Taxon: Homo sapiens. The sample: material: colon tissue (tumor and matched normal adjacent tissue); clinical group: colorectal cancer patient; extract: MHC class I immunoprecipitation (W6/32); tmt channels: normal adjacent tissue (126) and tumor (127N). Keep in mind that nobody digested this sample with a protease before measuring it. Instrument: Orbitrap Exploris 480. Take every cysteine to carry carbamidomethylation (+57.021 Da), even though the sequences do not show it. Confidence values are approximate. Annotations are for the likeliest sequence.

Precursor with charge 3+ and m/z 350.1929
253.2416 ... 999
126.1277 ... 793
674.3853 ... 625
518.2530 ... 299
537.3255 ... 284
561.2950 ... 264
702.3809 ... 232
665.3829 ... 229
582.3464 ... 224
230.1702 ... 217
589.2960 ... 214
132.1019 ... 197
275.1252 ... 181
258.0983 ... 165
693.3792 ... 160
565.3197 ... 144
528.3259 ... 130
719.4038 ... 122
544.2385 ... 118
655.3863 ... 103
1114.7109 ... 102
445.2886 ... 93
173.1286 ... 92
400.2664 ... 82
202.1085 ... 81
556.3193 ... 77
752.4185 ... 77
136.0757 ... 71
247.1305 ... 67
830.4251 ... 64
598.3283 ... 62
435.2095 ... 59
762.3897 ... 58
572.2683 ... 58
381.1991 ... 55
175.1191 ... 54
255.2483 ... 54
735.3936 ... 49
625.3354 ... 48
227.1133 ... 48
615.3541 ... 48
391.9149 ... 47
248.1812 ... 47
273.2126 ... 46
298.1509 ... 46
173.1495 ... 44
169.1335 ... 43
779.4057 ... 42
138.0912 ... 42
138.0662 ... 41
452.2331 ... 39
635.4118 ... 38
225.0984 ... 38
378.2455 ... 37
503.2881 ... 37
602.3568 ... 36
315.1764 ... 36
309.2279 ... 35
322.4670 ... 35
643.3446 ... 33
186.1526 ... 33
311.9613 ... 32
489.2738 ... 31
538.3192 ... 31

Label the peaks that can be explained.
132.1019	y1
138.0662	b2++
247.1305	a2
275.1252	b2
518.2530	b4
572.2683	b5-NH3
589.2960	b5
674.3853	a6
702.3809	b6

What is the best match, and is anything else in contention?
HHSRALQSI
Match confidence: 99%
Other possibilities: n/a

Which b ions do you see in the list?
b2, b4, b5 and b6.

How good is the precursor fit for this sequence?
Compared with the calculated m/z (350.1931), the error amounts to -0.5 ppm.

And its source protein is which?
ATP-dependent zinc metalloprotease YME1L1 (YME1L1, Q96TA2), residues 184 to 192.

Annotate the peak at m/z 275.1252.
Ion: b2. m/z: 275.1252. Corresponds to the first 2 residues (HH), charge 1+.